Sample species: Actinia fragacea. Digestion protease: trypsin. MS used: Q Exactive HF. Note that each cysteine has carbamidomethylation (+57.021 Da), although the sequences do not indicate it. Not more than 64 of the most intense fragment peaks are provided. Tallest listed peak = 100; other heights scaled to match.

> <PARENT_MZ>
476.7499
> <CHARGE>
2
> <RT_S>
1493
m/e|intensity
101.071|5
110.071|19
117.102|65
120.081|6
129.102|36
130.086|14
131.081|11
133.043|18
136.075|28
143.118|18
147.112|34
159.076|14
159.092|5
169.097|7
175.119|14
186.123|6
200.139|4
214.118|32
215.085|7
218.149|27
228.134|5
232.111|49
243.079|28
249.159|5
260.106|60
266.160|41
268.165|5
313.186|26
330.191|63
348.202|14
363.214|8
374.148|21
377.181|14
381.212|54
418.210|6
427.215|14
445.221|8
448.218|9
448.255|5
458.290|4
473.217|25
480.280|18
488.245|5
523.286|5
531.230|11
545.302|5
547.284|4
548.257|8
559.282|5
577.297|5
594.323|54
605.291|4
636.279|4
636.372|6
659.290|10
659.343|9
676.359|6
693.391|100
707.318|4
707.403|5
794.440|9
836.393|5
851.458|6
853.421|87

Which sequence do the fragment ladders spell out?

Precursor: m/z 476.7499; charge: 2+; neutral mass: 951.485 Da.

Stepping through the y ions from the C-terminus, beginning from water plus a proton (19.018):
y1 147.112: +128.094 = K
y2 218.149: +71.037 = A
y3 381.212: +163.063 = Y
y4 480.280: +99.068 = V
y5 594.323: +114.043 = N
y6 693.391: +99.068 = V
y7 853.421: +160.030 = C(+57.02)
From the last y ion to the intact peptide (MH+): 99.07 = V

b series read N-terminus first; origin at a proton (1.007):
b2 260.106: +259.099 = a mass that would fit C(+57.02) + V, or M + Q
b4 473.217: +213.111 = a mass that would fit G + R, or N + V

The spectrum matches VCVNVYAK, whose calculated mass is 951.485 Da.

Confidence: secure
Peak identities:
m/z 147.112: y1+
m/z 218.149: y2+
m/z 381.212: y3+
m/z 480.280: y4+
m/z 594.323: y5+
m/z 693.391: y6+
m/z 853.421: y7+
m/z 427.215: y7++
m/z 260.106: b2+
m/z 473.217: b4+
m/z 129.102: y1-H2O+
m/z 130.086: y1-NH3+
m/z 200.139: y2-H2O+
m/z 577.297: y5-NH3+
m/z 676.359: y6-NH3+
m/z 836.393: y7-NH3+
m/z 232.111: a2+
m/z 445.221: a4+
m/z 186.123: int VN-CO
m/z 214.118: int VN
m/z 313.186: int VNV
m/z 374.148: int CVN
m/z 377.181: int NVY
m/z 448.218: int NVYA
m/z 133.043: imm C(cam)
m/z 136.075: imm Y
Probable co-eluting peptide: RVCDQLNIQER (3+, m/z 477.58): y1+ 175.119, b4+ 531.230, y4+ 545.302, b5+ 659.290, y5+ 659.343